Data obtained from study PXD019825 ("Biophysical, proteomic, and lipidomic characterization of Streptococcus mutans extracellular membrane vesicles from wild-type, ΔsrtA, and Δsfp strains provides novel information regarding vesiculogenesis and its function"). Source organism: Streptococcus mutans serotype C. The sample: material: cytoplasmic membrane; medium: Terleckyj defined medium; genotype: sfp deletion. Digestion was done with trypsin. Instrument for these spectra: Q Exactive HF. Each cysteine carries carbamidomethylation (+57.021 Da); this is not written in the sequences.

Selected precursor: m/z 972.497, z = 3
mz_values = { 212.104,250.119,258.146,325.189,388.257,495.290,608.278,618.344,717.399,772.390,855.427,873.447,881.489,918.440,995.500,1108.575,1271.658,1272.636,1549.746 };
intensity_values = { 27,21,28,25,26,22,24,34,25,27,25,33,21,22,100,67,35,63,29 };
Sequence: LGSINSMGLPNLGINYYLDYVTELQK (90%)
Mods: none | Chemical formula: C132H207N31O41S | Calculated mass: 2914.4786 Da | Matched intensity: 61% | Bond coverage: 7 of 25 | Observed mass: 2914.469 Da | Residues whose order the peaks leave open: L1-S3, I4-L9, P10-Y16, D19-V21, T22-E23, L24-K26
Fragment assignments:
995.500	y8+
1108.575	y9+
1271.658	y10+
618.344	y5+
873.447	b9+
258.146	b3+
212.104	int PN
388.257	y3+
855.427	b9-H2O+
495.290	int PNLGI